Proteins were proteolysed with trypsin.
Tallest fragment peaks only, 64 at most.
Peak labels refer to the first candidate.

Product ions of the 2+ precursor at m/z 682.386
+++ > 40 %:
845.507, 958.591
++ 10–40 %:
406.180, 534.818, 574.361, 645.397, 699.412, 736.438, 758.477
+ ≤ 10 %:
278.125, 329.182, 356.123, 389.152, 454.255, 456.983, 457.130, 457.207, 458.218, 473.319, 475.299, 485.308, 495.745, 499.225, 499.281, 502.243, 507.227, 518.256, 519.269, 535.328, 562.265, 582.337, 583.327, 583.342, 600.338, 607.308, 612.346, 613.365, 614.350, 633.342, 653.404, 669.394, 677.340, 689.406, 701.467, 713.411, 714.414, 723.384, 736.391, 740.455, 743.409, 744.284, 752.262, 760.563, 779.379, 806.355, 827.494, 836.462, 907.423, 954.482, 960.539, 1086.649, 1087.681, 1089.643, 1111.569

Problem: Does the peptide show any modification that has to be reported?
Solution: The answer is no.

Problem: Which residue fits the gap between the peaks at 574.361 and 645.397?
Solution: Here the gap is 71.036, a match for alanine (A) with its residue mass of 71.037.

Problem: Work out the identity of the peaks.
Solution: 574.361 y5; 645.397 y6 +A; 758.477 y7 +L; 845.507 y8 +S; 958.591 y9 +I; 1086.649 y10 +Q; 827.494 y8-18; 534.818 y10-18^2; 329.182 int QIS

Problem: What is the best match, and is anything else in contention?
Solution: YNQISLATQVVK
Match confidence: very high, 99%

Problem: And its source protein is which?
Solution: T-complex protein 1 subunit epsilon (CCT5, A0A0Y9YHI3), residues 509 to 520.

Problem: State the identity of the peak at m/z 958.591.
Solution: Peak m/z 958.591 -> y9: the last 9 residues (ISLATQVVK), charge 1+.

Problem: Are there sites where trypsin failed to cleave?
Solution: None.

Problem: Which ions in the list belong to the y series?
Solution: y5, y6, y7, y8, y9 and y10.